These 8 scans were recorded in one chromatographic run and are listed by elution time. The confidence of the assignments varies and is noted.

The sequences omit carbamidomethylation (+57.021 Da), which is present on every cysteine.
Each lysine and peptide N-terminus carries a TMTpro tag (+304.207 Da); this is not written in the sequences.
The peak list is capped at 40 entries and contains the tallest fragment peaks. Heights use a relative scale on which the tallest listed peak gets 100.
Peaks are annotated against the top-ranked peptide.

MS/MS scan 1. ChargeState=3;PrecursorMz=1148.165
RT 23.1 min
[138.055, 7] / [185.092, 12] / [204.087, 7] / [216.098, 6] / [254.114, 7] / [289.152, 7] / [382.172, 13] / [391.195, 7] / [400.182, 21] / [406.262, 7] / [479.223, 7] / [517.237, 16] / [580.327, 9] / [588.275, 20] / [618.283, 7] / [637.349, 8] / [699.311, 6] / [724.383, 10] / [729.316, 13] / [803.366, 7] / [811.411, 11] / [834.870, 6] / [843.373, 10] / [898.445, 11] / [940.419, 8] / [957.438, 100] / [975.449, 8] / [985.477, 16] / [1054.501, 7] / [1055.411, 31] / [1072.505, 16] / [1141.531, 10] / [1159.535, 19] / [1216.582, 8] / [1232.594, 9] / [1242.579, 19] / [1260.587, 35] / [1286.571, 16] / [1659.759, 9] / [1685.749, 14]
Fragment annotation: PS internal (185.092), SQ internal (216.098), y3 (391.195), PSSQ internal (400.182), b1 (406.262), y10-98(2+) (479.223), y5-98 (517.237), b3 (580.327), y6-98 (588.275), b4 (637.349), b5 (724.383), y8-98 (803.366), b6 (811.411), y18-98(2+) (843.373), b7 (898.445), y10-98 (957.438), b8 (985.477), b9-18 (1054.501), y10 (1055.411), b9 (1072.505), b10-18 (1141.531), b10 (1159.535), a11 (1232.594), b11-18 (1242.579), b11 (1260.587), y14-98 (1286.571), b15 (1659.759), y18-98 (1685.749)
Interpretation: TSSGSSSSSSTPSSQPSSQGGSQPGSQAGS(ph)SER, probable, 90% or TSSGSSSSSSTPSSQPSSQGGSQPGSQAGSS(ph)ER, outside chance, 10%
The peaks do not settle the modification site.

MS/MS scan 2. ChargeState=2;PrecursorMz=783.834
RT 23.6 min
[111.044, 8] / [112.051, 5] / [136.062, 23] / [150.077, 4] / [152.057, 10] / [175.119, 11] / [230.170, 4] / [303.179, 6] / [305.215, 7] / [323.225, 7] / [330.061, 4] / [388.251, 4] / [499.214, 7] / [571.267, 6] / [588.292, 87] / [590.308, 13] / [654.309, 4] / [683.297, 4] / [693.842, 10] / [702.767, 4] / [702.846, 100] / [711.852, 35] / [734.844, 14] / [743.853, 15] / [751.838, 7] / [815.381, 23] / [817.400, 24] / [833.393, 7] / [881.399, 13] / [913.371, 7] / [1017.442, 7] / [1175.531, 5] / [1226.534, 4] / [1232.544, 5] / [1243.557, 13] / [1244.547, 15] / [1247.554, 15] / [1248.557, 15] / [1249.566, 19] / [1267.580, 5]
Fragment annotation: y1 (175.119), y2 (303.179), whole tag (305.215), y5-17 (571.267), y5 (588.292), b3-64 (590.308), b3 (654.309), precursor-98(2+) (734.844), precursor-64(2+) (751.838), y8-98 (815.381), b6-98 (881.399), y10-98 (1017.442)
Interpretation: M(ox)SDTGS(ph)PGMQR, probable, 95%

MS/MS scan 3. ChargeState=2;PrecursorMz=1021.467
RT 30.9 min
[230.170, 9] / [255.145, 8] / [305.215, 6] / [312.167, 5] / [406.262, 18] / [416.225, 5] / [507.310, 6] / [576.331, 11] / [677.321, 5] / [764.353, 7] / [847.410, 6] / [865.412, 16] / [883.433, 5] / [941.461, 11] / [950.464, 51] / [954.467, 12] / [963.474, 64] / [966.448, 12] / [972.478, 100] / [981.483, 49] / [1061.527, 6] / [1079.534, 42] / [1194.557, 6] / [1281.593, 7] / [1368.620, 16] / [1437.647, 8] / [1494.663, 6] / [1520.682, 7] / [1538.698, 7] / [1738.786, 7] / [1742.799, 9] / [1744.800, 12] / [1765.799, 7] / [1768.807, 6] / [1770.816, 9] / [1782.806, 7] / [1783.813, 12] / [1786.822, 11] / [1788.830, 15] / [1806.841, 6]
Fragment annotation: y2-17 (255.145), whole tag (305.215), y3-17 (312.167), b1 (406.262), y4 (416.225), b2 (507.310), b3-98 (576.331), y7 (677.321), y8 (764.353), y10 (966.448), precursor-98(2+) (972.478), y11-18 (1061.527), y11 (1079.534), y12 (1194.557), y13 (1281.593), y14 (1368.620), y15-98 (1437.647), y16-98 (1538.698)
Interpretation: TTS(ph)SSDLTTSSSSSGPR, probable, 95%

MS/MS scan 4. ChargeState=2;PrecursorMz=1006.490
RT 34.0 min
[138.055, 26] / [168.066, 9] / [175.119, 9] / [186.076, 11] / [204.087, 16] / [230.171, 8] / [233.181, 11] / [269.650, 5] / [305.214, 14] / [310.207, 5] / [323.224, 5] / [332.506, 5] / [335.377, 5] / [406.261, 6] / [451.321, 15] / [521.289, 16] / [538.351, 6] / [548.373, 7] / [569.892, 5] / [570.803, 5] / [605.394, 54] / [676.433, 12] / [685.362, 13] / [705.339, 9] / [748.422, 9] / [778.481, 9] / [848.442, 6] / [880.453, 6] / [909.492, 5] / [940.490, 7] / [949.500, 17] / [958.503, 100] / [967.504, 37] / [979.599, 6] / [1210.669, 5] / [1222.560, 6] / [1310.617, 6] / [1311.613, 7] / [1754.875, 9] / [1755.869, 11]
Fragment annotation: whole tag (305.214), b1 (406.261), y1 (451.321), b2 (521.289), y3 (605.394), y4 (676.433), b4-98 (705.339)
Interpretation: TDS(ph)DTTTETAPGK, favoured, 65% or TDSDT(ph)TTETAPGK, outside chance, 15% or TDSDTT(ph)TETAPGK, outside chance, 5% or TDSDTTT(ph)ETAPGK, outside chance, 5%
The peaks do not settle the modification site.

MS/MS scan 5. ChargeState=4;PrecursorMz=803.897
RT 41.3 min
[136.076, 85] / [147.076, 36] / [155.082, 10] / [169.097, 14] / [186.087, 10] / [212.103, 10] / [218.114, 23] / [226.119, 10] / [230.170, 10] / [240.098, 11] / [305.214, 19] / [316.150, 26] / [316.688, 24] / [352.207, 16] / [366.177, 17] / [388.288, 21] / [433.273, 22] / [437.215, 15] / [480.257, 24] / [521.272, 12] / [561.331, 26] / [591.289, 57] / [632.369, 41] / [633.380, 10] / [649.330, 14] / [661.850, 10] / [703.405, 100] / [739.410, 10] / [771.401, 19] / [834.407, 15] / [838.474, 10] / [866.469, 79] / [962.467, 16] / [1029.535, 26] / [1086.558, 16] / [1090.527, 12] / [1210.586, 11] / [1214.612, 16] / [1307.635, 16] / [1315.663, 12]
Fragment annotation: immonium Y (136.076), y1 (147.076), PG internal (155.082), GQ internal (186.087), GPG internal (212.103), y2 (218.114), PQ internal (226.119), whole tag (305.214), PGPGG internal (366.177), b1 (433.273), PGGPQ internal (437.215), PPPTQ internal (521.272), b2 (561.331), b3 (632.369), PPPTQQ internal (649.330), b4 (703.405), a5 (838.474), b5 (866.469), b6 (1029.535), b7 (1086.558), y11 (1210.586), b8 (1214.612), y12 (1307.635), b9 (1315.663)
Interpretation: QQAAYYGQTPGPGGPQPPPTQQGQQQAQ, probable, 90%

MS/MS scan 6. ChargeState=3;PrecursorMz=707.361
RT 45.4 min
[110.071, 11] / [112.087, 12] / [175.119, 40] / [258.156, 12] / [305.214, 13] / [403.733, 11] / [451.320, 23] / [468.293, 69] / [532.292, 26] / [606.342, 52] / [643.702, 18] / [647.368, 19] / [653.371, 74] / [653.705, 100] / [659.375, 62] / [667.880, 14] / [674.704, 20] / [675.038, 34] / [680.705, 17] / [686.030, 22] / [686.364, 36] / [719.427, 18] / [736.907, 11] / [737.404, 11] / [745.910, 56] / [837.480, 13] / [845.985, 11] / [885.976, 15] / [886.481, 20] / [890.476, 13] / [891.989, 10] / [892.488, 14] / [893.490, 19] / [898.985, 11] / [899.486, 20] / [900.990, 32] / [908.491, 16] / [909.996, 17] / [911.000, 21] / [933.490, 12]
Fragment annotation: immonium R-17 (112.087), y1 (175.119), y2-64 (258.156), whole tag (305.214), y4-64 (468.293), y4 (532.292), b3 (606.342), b10-17(2+) (659.375), b10(2+) (667.880), precursor-98(3+) (674.704), precursor-98(3+) 13C (675.038), precursor-64(3+) (686.030), precursor-64(3+) 13C (686.364), b4 (719.427), b12-98(2+) (745.910), b6 (893.490)
Interpretation: TAEISSTALRSS(ph)PIM(ox)R, favoured, 80% or TAEISSTALRS(ph)SPIM(ox)R, outside chance, 10%
The peaks do not settle the modification site.

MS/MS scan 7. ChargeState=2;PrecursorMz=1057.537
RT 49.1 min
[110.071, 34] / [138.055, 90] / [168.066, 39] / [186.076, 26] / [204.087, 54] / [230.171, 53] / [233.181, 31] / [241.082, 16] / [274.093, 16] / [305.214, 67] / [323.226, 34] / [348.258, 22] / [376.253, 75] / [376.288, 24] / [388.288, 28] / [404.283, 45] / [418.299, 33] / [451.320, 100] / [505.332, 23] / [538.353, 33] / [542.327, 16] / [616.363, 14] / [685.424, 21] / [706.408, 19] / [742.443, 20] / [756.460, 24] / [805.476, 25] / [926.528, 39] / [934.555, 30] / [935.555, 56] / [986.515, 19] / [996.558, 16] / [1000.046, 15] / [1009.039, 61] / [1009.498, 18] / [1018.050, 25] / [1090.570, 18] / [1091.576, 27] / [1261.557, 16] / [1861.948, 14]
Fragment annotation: whole tag (305.214), a1 (376.288), b1 (404.283), y1 (451.320), b2 (505.332), y2 (538.353), y3 (685.424), b5 (706.408), y4 (742.443), b6 (805.476), y6 (926.528), b9-98 (1090.570)
Interpretation: VTSGGVSES(ph)PSGFSK, favoured, 80% or VTSGGVS(ph)ESPSGFSK, outside chance, 20%
The peaks do not settle the modification site.

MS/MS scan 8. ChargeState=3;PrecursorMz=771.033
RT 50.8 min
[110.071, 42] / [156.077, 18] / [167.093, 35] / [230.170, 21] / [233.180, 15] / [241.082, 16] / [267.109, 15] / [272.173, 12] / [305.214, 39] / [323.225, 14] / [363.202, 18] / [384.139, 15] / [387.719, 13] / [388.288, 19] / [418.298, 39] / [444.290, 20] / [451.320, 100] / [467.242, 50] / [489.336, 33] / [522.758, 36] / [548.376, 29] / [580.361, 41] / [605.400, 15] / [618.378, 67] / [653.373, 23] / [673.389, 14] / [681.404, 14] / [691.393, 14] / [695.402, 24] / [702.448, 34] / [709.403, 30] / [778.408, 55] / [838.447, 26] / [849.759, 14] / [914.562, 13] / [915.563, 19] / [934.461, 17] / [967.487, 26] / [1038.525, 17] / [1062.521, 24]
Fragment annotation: whole tag (305.214), b1 (418.298), y1 (451.320), b2 (489.336), y2 (580.361), b3 (618.378), y3-18 (691.393), y3 (709.403), b4 (778.408), y4 (838.447), b6-98 (934.461), y5 (967.487), y6 (1038.525), b7-98 (1062.521)
Interpretation: IAECSS(ph)QLAEEEEK, uncertain, 55% or IAECS(ph)SQLAEEEEK, outside chance, 35%
The peaks do not settle the modification site.

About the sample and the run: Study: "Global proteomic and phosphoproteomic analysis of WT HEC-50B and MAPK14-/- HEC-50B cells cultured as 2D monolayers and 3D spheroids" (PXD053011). Taxonomy: Homo sapiens. Sample conditions: strain: HEC-50B; material: cells; time: 12 days culture; extract: phosphopeptides (Fe-NTA enrichment); mixed conditions: wild type and MAPK14 knockout, 2D monolayer and 3D spheroid; fraction: 4. Proteolytic enzyme: trypsin. Instrument: Orbitrap Exploris 480 (fragmentation by HCD).